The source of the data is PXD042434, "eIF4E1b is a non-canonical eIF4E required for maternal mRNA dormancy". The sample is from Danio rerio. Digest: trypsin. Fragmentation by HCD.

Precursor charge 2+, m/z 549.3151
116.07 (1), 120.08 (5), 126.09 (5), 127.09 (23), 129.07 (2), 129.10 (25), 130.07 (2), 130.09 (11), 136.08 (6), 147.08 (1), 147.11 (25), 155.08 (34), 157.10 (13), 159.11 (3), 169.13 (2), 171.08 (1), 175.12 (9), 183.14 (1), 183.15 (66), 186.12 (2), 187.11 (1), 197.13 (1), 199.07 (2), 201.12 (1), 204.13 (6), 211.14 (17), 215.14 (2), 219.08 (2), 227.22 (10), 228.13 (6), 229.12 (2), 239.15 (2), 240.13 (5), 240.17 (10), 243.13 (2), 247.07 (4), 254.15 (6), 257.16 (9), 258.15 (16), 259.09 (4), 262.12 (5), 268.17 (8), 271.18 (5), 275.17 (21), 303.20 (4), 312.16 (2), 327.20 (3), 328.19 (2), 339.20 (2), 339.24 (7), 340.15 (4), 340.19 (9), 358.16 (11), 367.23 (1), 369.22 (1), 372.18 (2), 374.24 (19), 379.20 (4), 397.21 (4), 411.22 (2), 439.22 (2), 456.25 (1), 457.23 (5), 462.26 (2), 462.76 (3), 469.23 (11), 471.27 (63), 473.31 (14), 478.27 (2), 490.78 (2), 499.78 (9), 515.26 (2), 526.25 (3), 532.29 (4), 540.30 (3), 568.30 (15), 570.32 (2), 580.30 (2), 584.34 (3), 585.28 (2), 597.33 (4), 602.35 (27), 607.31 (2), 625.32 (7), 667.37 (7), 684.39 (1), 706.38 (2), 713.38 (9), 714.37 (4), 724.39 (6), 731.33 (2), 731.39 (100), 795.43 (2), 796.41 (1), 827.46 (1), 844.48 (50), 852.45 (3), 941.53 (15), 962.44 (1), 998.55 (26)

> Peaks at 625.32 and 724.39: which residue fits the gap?
The spacing of 99.07 matches valine (V), whose residue mass is 99.07.

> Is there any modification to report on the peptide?
The answer is no.

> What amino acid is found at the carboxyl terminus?
The residue is lysine (K).

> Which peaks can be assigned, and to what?
147.11 y1 +K | 275.17 y2 +Q | 374.24 y3 +V | 473.31 y4 +V | 602.35 y5 +E | 731.39 y6 +E | 844.48 y7 +I | 941.53 y8 +P | 471.27 y8^2+ | 998.55 y9 +G | 499.78 y9^2+ | 157.10 b2 +VG | 254.15 b3 +P | 367.23 b4 +I | 625.32 b6 +EE | 724.39 b7 +V | 130.09 y1-17 | 257.16 y2-18 | 258.15 y2-17 | 584.34 y5-18 | 713.38 y6-18 | 714.37 y6-17 | 827.46 y7-17 | 462.26 y8-18^2+ | 462.76 y8-17^2+ | 490.78 y9-18^2+ | 478.27 b5-18 | 607.31 b6-18 | 706.38 b7-18 | 129.10 a2 | 339.24 a4 | 597.33 a6 | 540.30 prec-18^2+ | 127.09 int. GP-28 | 155.08 int. GP | 183.15 int. PI-28 | 201.12 int. EV-28 | 211.14 int. PI | 215.14 int. IE-28 | 228.13 int. VQ | 229.12 int. EV | 243.13 int. IE | 259.09 int. EE | 268.17 int. GPI | 327.20 int. VVQ | 328.19 int. EVV | 340.15 int. EEV-18 | 340.19 int. PIE | 358.16 int. EEV | 372.18 int. IEE | 397.21 int. GPIE | 456.25 int. EVVQ | 457.23 int. EEVV | 469.23 int. PIEE | 568.30 int. PIEEV | 667.37 int. PIEEVV

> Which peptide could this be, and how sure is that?
1) VGPIEEVVQK [0.99]